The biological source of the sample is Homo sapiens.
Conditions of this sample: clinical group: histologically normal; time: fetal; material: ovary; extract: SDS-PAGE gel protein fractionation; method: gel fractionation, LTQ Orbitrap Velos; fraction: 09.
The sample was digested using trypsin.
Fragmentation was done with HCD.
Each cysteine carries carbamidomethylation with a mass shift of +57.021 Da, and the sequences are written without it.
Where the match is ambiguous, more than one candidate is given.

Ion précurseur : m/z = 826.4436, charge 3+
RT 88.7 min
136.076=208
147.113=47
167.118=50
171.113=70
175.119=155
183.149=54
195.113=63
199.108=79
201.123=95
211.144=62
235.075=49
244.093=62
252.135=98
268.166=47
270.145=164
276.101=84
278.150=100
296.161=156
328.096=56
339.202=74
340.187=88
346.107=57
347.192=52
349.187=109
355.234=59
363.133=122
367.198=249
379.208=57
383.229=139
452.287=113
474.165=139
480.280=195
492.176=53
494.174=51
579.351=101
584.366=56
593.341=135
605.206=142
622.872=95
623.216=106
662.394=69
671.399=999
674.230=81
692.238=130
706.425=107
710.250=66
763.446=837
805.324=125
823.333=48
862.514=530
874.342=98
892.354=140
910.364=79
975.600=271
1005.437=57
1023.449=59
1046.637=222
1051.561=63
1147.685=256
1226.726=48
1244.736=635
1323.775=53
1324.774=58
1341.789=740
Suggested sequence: ESM[+15.9949]QMSLSLLPPTALVGLITFGR (0.99)
Formula: C110H185N27O33S2; Monoisotopic mass: 2476.3070 Da; Precursor mass error: +0.8 ppm; Backbone bonds with an ion: 17 of 22; Precursor neutral mass: 2476.309 Da
Ions assigned:
136.076=208 [none]
147.113=47 [none]
167.118=50 [int. PP-CO]
171.113=70 [int. GL]
175.119=155 [y(1)]
183.149=54 [int. LP-CO]
195.113=63 [int. PP]
199.108=79 [int. PT]
201.123=95 [int. SL]
211.144=62 [int. LP]
235.075=49 [int. SM[+15.9949]]
244.093=62 [none]
252.135=98 [int. PTA-H2O]
268.166=47 [none]
270.145=164 [int. PTA]
276.101=84 [int. M[+15.9949]Q]
278.150=100 [int. PPT-H2O]
296.161=156 [int. PPT]
328.096=56 [none]
339.202=74 [none]
340.187=88 [none]
346.107=57 [b(3)-H2O]
347.192=52 [none]
349.187=109 [none]
355.234=59 [none]
363.133=122 [int. SM[+15.9949]Q]
367.198=249 [int. PPTA]
379.208=57 [y(3)]
383.229=139 [int. PTAL]
452.287=113 [none]
474.165=139 [b(4)-H2O]
480.280=195 [int. PPTAL]
492.176=53 [b(4)]
494.174=51 [int. SM[+15.9949]QM]
579.351=101 [int. PPTALV]
584.366=56 [none]
593.341=135 [y(5)]
605.206=142 [b(5)-H2O]
622.872=95 [y(12)^2]
623.216=106 [b(5)]
662.394=69 [y(13)-H2O^2]
671.399=999 [y(13)^2]
674.230=81 [none]
692.238=130 [b(6)-H2O]
706.425=107 [y(6)]
710.250=66 [b(6)]
763.446=837 [y(7)]
805.324=125 [b(7)-H2O]
823.333=48 [b(7)]
862.514=530 [y(8)]
874.342=98 [none]
892.354=140 [b(8)-H2O]
910.364=79 [b(8)]
975.600=271 [y(9)]
1005.437=57 [b(9)-H2O]
1023.449=59 [b(9)]
1046.637=222 [y(10)]
1051.561=63 [none]
1147.685=256 [y(11)]
1226.726=48 [y(12)-H2O]
1244.736=635 [y(12)]
1323.775=53 [y(13)-H2O]
1324.774=58 [y(13)-NH3]
1341.789=740 [y(13)]